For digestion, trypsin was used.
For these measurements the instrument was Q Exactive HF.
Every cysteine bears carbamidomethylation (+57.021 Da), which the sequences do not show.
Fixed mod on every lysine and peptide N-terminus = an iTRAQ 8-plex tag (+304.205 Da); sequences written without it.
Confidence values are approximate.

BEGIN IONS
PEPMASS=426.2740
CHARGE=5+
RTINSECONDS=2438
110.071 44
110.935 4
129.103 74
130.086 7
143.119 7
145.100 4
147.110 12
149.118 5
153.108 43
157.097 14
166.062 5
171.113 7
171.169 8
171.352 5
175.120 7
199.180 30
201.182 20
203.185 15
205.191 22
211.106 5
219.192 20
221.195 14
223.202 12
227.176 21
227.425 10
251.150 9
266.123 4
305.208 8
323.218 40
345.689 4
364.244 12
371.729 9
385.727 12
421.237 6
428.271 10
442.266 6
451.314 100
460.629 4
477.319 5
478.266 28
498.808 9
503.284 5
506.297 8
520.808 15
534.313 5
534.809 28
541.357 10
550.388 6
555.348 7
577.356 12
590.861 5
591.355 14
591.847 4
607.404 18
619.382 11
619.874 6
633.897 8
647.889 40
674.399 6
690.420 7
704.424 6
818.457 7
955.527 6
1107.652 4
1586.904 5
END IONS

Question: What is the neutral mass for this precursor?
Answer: The neutral mass is 2126.334 Da, from (m/z − 1.00728) × 5.

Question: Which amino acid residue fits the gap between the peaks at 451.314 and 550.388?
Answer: A residue mass of 99.068, that of valine (V), matches the observed gap of 99.074.

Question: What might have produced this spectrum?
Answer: LLIHQSLAGGIIGVK (confidence 99%)

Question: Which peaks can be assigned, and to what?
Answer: immonium H 110.071 | intact tag 305.208 | y1 451.314 | b6²⁺ 498.808 | y2 550.388 | b7²⁺ 555.348 | b8²⁺ 590.861 | y3 607.404 | b9²⁺ 619.382 | b10²⁺ 647.889 | b11²⁺ 704.424